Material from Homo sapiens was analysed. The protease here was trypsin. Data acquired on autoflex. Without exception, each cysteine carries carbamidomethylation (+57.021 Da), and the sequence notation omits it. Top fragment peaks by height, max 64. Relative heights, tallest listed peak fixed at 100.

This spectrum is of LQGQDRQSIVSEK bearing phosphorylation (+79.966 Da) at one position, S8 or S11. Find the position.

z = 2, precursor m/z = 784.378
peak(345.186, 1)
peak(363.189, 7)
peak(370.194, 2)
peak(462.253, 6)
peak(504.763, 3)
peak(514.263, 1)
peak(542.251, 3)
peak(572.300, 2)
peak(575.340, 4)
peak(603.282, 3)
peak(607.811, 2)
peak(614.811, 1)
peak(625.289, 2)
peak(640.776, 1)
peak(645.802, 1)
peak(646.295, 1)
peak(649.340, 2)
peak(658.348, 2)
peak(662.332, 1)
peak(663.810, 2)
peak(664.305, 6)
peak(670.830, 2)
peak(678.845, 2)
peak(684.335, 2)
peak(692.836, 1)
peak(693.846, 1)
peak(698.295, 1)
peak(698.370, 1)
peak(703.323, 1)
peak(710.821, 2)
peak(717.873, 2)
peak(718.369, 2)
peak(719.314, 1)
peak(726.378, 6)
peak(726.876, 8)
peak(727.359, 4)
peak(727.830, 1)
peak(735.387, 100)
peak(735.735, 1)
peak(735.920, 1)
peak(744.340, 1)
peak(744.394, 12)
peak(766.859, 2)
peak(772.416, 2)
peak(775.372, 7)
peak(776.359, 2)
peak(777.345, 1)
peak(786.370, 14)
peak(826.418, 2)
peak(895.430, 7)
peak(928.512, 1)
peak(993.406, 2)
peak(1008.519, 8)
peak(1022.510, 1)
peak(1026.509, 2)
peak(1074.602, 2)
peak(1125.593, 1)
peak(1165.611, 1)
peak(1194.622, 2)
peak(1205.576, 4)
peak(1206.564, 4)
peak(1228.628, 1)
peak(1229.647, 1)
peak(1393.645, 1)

The evidence from y3 at 363.189, y4 at 462.253 and b10 at 1205.576 fits S8 and not S11. The modification is located at S8, i.e. LQGQDRQS[+79.9663]IVSEK.

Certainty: 99%
Labelled peaks:
ion	m/z
y3	363.189
y4	462.253
b9-98^2	504.763
a5	514.263
b5	542.251
y5	575.340
b10^2	603.282
y11-98^2	614.811
b12-98^2	662.332
y11^2	663.810
y12-98^2	678.845
b6	698.370
y12-17^2	719.314
y12^2	727.830
parent-98^2	735.387
y7-98	772.416
parent-18^2	775.372
b7	826.418
b8-98	895.430
y8-98	928.512
b8	993.406
b9-98	1008.519
y8	1026.509
b11-98	1194.622
b10	1205.576
y11-98	1228.628